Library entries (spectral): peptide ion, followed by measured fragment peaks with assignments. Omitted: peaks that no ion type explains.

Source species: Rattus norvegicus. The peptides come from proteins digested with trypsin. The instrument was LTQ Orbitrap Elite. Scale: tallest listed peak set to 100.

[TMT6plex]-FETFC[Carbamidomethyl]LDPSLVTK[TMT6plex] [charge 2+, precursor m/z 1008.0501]
230.170/72.2% <intact tag>
376.277/27.1% <y1>
377.238/20.0% <b1>
477.324/41.6% <y2>
506.284/29.6% <b2>
576.397/27.2% <y3>
754.402/18.9% <b4>
873.560/100.0% <y6>
914.440/38.5% <b5>
1027.529/26.2% <b6>
1142.539/61.6% <b7>
Assignment confidence: firm